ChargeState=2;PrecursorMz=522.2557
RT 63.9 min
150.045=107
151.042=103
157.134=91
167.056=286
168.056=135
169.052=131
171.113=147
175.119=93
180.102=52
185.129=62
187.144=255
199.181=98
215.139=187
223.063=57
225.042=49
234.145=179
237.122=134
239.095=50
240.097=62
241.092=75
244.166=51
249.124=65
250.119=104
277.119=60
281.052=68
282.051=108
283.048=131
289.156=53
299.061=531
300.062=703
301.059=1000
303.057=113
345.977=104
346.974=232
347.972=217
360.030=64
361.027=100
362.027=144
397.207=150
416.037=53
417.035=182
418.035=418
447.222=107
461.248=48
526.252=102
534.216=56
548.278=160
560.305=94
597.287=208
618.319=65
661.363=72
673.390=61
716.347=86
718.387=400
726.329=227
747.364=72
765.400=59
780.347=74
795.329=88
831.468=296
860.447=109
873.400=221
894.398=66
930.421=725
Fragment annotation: 234.145: y2 | 397.207: y3 | 526.252: y4 | 597.287: y5 | 726.329: y6 | 873.400: y7 | 930.421: y8 | 171.113: b2 | 447.222: b4
Candidate: IGFEAEYSK (confident)
PTMs: none; Chemical formula: C48H70N10O16; Calculated monoisotopic mass: 1042.4971 Da; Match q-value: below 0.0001; From protein: Uncharacterized protein aq_1583 (aq_1583, O67523); Taxon: Aquifex aeolicus; Order taken from the database: S8-K9
Another precursor seems to contribute: ENHEVDAVIIGQDK (3+), giving 560.305: y5 | 673.390: y6 | 795.329: b7 | 894.398: b8

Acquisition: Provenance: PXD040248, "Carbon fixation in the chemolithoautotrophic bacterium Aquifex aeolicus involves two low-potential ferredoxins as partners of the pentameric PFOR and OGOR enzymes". Sample organism: Aquifex aeolicus. enzyme=trypsin. Precursors were fragmented using HCD; instrument: Q Exactive.